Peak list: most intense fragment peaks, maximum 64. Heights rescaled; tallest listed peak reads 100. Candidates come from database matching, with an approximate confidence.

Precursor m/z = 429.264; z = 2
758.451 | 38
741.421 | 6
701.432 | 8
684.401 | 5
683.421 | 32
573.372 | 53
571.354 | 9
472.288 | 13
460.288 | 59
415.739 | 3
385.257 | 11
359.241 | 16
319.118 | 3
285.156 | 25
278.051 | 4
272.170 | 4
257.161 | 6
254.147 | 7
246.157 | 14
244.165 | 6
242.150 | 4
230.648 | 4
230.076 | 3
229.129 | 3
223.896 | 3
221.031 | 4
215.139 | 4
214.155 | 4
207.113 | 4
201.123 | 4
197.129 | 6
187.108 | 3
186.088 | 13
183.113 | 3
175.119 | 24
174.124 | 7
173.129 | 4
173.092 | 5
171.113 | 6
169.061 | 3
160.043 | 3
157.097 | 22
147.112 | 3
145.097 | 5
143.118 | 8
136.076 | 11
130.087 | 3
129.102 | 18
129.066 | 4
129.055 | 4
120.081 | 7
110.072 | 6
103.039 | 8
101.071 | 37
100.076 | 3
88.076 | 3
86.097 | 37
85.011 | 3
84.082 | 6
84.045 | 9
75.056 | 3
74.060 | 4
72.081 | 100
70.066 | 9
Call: VGQLTLAR, 99%
Mods: none; Calculated monoisotopic mass: 856.5131 Da; Matched intensity: 69%; Bond coverage: 7 of 7; Protein: Coatomer subunit beta' (SEC27, P41811); Protein positions: 665-672; Species: Saccharomyces cerevisiae; Precursor neutral mass: 856.513 Da; Residues the ladder does not order: none
Peak annotations:
immonium V	72.081
immonium T	74.060
immonium Q-NH3	84.045
immonium L/I	86.097
immonium Q	101.071
a2	129.102
b2	157.097
y1	175.119
internal GQ	186.088
internal LT-H2O	197.129
internal QL-CO	214.155
internal LT	215.139
y2-NH3	229.129
y4(2+)	230.648
internal QL	242.150
y2	246.157
a3	257.161
b3	285.156
y3	359.241
y4	460.288
y5	573.372
y6-NH3	684.401
y6	701.432
y7-NH3	741.421
y7	758.451

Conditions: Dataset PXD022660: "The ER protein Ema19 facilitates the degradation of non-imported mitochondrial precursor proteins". Species listed for the study: Chlamydomonas reinhardtii and Saccharomyces cerevisiae. The sample: material: cell lysate; medium: full medium with 2% glucose; extract: GFP-Trap co-immunoprecipitation, on-bead tryptic digest. The proteins had been digested by trypsin. The instrument in this experiment was Q Exactive HF. Peaks come from MaxQuant's processed lists, in which most multiply charged fragments are given as 1+.